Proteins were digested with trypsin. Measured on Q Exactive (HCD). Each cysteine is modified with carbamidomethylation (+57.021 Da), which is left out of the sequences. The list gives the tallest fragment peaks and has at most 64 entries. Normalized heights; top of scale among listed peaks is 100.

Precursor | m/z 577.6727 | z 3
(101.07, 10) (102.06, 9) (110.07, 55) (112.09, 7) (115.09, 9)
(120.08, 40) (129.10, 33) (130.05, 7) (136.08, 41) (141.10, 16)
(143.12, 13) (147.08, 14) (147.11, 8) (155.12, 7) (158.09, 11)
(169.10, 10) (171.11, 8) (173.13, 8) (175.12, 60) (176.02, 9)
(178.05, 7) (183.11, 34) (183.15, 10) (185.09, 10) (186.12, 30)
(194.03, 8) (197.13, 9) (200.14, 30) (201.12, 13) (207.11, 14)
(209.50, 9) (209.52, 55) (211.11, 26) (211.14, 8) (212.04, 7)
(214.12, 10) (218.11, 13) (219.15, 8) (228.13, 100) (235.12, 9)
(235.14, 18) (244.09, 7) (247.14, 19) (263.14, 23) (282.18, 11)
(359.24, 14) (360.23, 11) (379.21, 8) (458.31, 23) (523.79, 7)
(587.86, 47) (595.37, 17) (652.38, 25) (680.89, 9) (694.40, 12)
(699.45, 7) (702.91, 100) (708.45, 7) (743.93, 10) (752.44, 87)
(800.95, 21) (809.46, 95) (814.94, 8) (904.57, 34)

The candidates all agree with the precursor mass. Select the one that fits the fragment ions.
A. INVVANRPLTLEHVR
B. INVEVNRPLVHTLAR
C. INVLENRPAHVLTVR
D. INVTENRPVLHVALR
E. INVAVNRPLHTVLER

INVTENRPVLHVALR, option D.

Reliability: confident
Peak labels: 102.06 [imm. E], 110.07 [imm. H], 112.09 [imm. R-NH3], 143.12 [VA-CO internal], 158.09 [y1-NH3], 171.11 [VA internal], 173.13 [VT-CO internal], 175.12 [y1], 183.11 [VT-H2O internal], 186.12 [NV-CO internal], 197.13 [PV internal], 200.14 [a2], 201.12 [VT internal], 211.11 [b2-NH3], 214.12 [NV internal], 228.13 [b2], 244.09 [EN internal], 359.24 [y3], 458.31 [y4], 587.86 [y10++], 595.37 [y5], 652.38 [y11++], 694.40 [y12-NH3++], 702.91 [y12++], 708.45 [y6], 743.93 [y13-NH3++], 752.44 [y13++], 800.95 [y14-NH3++], 809.46 [y14++], 904.57 [y8]